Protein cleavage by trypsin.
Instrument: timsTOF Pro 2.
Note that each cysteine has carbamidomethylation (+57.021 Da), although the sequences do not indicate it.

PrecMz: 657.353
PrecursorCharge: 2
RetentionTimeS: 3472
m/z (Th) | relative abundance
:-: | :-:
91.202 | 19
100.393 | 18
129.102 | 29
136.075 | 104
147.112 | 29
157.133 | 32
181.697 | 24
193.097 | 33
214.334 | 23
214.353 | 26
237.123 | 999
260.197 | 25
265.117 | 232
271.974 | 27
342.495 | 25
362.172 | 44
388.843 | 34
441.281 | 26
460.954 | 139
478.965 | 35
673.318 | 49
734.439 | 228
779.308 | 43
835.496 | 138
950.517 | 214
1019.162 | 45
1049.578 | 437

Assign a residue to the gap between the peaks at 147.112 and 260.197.
With a residue mass of 113.084, leucine or isoleucine (L/I) matches the gap of 113.085.

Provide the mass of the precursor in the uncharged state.
Take the m/z, subtract 1.00728, multiply what remains by 2, and you get 1312.691 Da.

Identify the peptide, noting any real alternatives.
TYVDTPYTILK [almost certain, 99%]

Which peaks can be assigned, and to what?
- a2, 237.123
- y9, 1049.578
- b2, 265.117
- y6, 734.439
- y8, 950.517
- y7, 835.496
- Y immonium, 136.075
- TPY internal, 362.172
- y1-H2O, 129.102
- y1, 147.112
- y2, 260.197

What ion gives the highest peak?
m/z 237.123, ion a2, the first 2 residues (TY), charge 1+, minus CO.

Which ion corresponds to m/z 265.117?
m/z 265.117 is b2: the first 2 residues (TY), charge 1+.